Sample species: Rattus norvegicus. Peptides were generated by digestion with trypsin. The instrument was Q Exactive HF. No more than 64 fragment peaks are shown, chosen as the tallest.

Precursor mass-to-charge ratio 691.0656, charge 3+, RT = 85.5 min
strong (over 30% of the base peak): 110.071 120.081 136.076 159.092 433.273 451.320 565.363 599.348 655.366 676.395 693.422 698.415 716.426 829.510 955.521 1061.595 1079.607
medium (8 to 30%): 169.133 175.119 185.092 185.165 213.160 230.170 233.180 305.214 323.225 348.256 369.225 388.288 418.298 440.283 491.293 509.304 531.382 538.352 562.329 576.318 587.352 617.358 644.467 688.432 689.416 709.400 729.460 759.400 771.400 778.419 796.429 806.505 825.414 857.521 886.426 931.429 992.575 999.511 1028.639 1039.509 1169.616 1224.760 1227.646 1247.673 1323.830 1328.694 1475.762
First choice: [TMTpro]-QPSVLYSWIQNK[TMTpro] 99%
Modifications: a TMTpro tag on the N-terminus and a TMTpro tag on K12
Elemental formula: C84[13C]14H153N19[15N]4O25
Monoisotopic mass: 2070.1759 Da
Error: -0.5 ppm
Explained intensity: 51%
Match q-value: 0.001
From protein: Nucleoporin NDC1 (Ndc1, Q6AXN4)
Protein positions: 513-524
Taxon: Rattus norvegicus
Order taken from the database: P2-S3
Assignments:
136.076 Imm-Y
159.092 Imm-W
185.092 int PS
185.165 int VL-28
213.160 int VL
305.214 cleaved tag
433.273 b1
451.320 y1
565.363 y2
599.348 b3-18
617.358 b3
676.395 y3-17
688.432 a4
693.422 y3
698.415 b4-18
716.426 b4
806.505 y4
829.510 b5
992.575 b6
1061.595 b7-18
1079.607 b7
1247.673 b8-18